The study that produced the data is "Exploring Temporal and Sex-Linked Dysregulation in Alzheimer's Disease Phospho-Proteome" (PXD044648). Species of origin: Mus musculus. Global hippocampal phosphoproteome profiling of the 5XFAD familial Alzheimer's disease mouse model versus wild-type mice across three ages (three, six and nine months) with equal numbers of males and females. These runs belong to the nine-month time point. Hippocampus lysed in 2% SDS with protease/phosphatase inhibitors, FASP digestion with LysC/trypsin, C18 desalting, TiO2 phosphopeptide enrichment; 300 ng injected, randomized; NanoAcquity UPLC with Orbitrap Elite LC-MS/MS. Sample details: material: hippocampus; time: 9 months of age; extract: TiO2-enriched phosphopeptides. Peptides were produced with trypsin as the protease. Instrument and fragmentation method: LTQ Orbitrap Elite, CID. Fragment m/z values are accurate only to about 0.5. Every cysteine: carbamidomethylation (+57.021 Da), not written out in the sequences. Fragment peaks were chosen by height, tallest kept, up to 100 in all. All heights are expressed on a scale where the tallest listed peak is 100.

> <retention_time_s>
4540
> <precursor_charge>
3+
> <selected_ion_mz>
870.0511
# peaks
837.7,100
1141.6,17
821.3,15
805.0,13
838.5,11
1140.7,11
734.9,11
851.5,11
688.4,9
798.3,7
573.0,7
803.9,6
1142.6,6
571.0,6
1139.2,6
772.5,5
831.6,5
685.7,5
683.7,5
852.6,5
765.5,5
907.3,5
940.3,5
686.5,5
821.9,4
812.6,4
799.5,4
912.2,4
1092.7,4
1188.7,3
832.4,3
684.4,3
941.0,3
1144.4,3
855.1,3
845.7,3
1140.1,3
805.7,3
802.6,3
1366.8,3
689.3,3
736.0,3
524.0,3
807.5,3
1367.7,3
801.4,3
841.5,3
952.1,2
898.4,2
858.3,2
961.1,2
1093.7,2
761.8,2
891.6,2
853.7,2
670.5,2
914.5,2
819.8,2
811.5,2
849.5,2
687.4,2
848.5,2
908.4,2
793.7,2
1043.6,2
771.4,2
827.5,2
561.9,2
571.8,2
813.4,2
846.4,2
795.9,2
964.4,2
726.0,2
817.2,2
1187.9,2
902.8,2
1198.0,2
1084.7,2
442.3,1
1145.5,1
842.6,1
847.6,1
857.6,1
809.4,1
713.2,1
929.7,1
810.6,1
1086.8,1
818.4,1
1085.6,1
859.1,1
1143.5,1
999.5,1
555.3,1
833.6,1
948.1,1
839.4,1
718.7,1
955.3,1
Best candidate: TPQPCS[Phospho]RPAS[Phospho]PEPELLPELDSK (60%) or T[Phospho]PQPCSRPAS[Phospho]PEPELLPELDSK (35%)
Same sequence; the site is what is uncertain.
From protein: Kinesin-like protein KIF1A (Kif1a, P33173)
Residues: 1528-1549
Precursor neutral mass: 2607.131 Da
Fragment matches for the leading candidate: 688.4 y6, 801.4 y7, 914.5 y8, 1140.7 y10, 1366.8 y12, 851.5 y15^2+, 1141.6 y19^2+, 907.3 b7, 734.9 b12^2+, 802.6 y15-H3PO4^2+, 1092.7 y19-H3PO4^2+, 1144.4 b10-H3PO4, 573.0 b10-H3PO4^2+, 912.2 b16-H3PO4^2+, 1139.2 b20-H3PO4^2+, 837.7 precursor-H3PO4^3+, 689.3 y6 isotope, 908.4 b7 isotope, 1145.5 b10-H3PO4 isotope, 1367.7 y12 isotope